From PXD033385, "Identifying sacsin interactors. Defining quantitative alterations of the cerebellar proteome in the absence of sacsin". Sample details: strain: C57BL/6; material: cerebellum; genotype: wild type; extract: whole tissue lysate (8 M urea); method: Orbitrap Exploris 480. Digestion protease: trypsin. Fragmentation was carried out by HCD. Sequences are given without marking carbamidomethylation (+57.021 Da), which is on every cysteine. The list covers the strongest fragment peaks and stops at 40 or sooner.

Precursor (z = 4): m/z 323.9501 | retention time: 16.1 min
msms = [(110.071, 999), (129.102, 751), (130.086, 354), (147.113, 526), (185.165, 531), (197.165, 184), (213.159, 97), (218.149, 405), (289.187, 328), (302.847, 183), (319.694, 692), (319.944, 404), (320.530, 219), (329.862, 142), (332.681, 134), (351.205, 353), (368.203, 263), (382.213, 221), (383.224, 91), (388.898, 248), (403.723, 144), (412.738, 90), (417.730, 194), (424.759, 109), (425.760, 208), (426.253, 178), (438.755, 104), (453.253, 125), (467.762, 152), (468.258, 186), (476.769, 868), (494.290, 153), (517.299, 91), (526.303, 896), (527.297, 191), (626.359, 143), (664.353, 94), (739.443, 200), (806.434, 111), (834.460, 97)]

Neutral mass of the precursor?
1291.771 Da, found by subtracting 1.00728 from the m/z and multiplying the difference by 4.

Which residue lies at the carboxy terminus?
K, lysine.

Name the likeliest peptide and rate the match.
KLVQRLEHAAK (very strong, 99%)

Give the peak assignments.
110.071  imm(H)
129.102  y1-H2O
130.086  y1-NH3
147.113  y1
185.165  internal-LV-CO
213.159  internal-LV
218.149  y2
289.187  y3
319.694  prec-NH3++++
319.944  prec-NH3++++ isotope
351.205  y9+++
388.898  y10+++
412.738  y7++
425.760  b7-NH3++
467.762  y8-H2O++
468.258  y8-NH3++
476.769  y8++
494.290  b8-NH3++
517.299  y9-H2O++
526.303  y9++

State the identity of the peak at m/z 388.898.
m/z 388.898 is labelled y10+++, which refers to the last 10 residues (LVQRLEHAAK), charge 3+.

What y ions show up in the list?
y1, y2, y3, y7, y8, y9 and y10.

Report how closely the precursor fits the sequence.
Theoretical m/z = 323.9504, thus error = -0.9 ppm.

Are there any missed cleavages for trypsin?
2 left uncut: after K1 and R5.